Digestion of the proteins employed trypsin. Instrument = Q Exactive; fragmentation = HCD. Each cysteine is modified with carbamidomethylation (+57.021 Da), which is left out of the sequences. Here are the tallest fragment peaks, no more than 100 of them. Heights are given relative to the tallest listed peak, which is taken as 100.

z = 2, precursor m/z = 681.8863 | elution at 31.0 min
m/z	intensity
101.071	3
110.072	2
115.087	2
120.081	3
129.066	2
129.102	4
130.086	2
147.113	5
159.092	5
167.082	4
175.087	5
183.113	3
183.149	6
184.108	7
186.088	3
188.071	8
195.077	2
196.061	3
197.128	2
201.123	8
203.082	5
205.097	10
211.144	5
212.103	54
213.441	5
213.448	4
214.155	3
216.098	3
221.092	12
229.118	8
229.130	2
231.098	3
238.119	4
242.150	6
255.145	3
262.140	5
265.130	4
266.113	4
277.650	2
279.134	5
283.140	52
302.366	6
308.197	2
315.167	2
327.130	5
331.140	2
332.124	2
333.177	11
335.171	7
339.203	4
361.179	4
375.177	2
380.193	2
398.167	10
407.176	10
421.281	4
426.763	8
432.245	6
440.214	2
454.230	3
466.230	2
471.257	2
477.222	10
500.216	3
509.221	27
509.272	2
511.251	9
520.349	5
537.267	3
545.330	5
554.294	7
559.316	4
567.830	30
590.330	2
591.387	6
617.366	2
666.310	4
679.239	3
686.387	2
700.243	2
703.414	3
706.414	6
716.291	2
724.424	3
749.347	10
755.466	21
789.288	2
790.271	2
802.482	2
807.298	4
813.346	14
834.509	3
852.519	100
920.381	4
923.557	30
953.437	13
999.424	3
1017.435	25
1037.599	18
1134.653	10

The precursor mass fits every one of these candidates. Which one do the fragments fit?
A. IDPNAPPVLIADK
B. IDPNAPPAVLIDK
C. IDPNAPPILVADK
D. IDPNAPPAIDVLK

Answer: C
Matched b and y ions per candidate: 13 for A, 12 for B, 15 for C and 11 for D.

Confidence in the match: near certain
Peak identities: y1 = 147.113; y2 = 262.140; y3 = 333.177; y4 = 432.245; y5 = 545.330; y7 = 755.466; y8 = 852.519; y8²⁺ = 426.763; y9 = 923.557; y10 = 1037.599; y11 = 1134.653; y11²⁺ = 567.830; b2 = 229.118; b4 = 440.214; b5 = 511.251; y1-H2O = 129.102; y1-NH3 = 130.086; y3-H2O = 315.167; y8-H2O = 834.509; y11-NH3²⁺ = 559.316; a2 = 201.123; internal-PNA = 283.140; internal-PPI = 308.197; internal-DPN = 327.130; internal-PNAP = 380.193; internal-DPNA = 398.167; internal-PPIL = 421.281; internal-PPILV = 520.349; internal-PNAPPI = 590.330; internal-PPILVA = 591.387